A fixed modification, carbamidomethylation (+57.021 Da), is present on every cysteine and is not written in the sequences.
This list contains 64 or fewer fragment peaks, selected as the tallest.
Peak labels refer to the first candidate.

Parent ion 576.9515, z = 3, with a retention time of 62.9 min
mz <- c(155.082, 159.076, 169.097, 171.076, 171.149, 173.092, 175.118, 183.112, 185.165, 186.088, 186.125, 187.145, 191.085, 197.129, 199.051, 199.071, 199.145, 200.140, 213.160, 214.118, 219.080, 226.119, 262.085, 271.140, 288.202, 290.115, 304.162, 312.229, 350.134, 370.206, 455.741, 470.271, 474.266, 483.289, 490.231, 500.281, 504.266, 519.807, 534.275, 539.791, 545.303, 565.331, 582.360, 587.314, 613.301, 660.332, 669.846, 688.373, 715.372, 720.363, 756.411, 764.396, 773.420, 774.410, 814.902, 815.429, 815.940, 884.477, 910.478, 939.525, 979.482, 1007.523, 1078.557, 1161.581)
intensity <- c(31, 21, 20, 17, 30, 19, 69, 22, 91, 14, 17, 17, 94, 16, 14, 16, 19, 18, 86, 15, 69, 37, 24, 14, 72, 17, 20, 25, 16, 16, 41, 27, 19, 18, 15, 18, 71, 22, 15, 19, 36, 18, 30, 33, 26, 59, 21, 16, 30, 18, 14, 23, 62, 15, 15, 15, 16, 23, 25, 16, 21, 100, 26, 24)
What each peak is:
1007.523 → y9
191.085 → a2
504.266 → y9^2+
175.118 → y1
219.080 → b2
773.420 → y7
660.332 → y6
455.741 → y8^2+
226.119 → b3-CH4SO
545.303 → y5
155.082 → b2-CH4SO
1078.557 → y10
613.301 → y11^2+
910.478 → y8
669.846 → y12^2+
169.097 → int. AP
304.162 → y2
474.266 → y4
539.791 → y10^2+
173.092 → int. AT
720.363 → y13^2+
290.115 → b3
688.373 → y13-CH4SO^2+
Possible identities:
1) M(ox)AATLM(ox)APHIDAAVER	high, 99%
Monoisotopic mass: 1727.8335 Da
Error: -0.5 ppm
Bond coverage: 13 of 15
Observed mass: 1727.833 Da
Order taken from the database: M1-A2, A13-V14

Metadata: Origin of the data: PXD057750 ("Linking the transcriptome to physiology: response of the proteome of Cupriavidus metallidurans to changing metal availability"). Biological source: Cupriavidus metallidurans CH34. Conditions of this sample: medium: Tris-buffered mineral salt medium with sodium gluconate. Protease for the digest: trypsin. Which instrument and fragmentation? Orbitrap Exploris 480 and HCD.